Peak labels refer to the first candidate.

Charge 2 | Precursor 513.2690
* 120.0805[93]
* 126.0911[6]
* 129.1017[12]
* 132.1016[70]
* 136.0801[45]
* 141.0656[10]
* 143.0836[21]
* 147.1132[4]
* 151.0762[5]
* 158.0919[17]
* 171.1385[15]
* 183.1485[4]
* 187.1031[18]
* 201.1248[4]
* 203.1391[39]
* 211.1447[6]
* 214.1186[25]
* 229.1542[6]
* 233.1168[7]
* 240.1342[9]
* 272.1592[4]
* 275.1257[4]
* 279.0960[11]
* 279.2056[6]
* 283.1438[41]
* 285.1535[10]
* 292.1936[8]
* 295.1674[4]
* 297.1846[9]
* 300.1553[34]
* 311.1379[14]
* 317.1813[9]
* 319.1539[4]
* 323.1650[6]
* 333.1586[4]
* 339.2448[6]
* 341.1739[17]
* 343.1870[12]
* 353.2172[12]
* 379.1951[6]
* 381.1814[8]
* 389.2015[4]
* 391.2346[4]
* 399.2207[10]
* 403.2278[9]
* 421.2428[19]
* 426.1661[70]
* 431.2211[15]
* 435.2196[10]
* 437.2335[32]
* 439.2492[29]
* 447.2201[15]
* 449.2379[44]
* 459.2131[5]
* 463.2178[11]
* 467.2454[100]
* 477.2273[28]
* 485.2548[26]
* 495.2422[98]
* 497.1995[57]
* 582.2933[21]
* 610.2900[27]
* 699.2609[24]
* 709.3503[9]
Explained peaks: 120.08 -> imm. F, 132.10 -> y(1), 203.14 -> y(2), 283.14 -> a(2), 285.15 -> int. VNA, 300.16 -> y(3)-17, 311.14 -> b(2), 317.18 -> y(3), 399.22 -> y(4)-17, 426.17 -> b(3), 463.22 -> int. YDAI, 497.20 -> b(4), 582.29 -> a(5), 610.29 -> b(5), 709.35 -> b(6)
Call: FYDAIVNAL
Posterior probability: 99%
PTMs: none
Mass error: +0.5 ppm
Intensity explained: 39%
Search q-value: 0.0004
Peptide ends: one end was not made by the enzyme

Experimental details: The peptides result from digestion with trypsin.